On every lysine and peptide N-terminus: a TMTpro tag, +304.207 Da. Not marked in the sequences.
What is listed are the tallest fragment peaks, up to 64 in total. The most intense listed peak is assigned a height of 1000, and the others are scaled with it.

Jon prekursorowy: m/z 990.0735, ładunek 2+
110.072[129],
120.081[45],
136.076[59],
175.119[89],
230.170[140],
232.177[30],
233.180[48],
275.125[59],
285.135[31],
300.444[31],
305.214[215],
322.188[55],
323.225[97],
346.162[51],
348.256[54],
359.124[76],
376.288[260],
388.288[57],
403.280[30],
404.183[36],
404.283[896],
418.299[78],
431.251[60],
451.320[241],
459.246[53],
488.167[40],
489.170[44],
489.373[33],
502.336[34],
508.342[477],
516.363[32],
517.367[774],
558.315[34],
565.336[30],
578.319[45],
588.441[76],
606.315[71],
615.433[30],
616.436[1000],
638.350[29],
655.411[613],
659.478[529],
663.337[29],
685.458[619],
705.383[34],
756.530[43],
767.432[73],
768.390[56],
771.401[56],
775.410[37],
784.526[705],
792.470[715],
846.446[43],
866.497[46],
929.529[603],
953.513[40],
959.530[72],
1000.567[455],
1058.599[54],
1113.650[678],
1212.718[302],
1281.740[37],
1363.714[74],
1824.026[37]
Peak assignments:
m/z 175.12: y1
m/z 1000.57: y8
m/z 1113.65: y9
m/z 418.30: b1
m/z 517.37: b2
m/z 866.50: b4
m/z 489.37: a2
m/z 136.08: immonium Y
m/z 305.21: whole tag
Leading candidate: LVYWLEVALERQR [60%]; or other [40%]

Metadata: Species sampled: Homo sapiens. Digestion of the proteins employed trypsin. MS instrument: Q Exactive HF-X. Where isotope peaks gave a fragment's charge, it was converted to its singly charged m/z.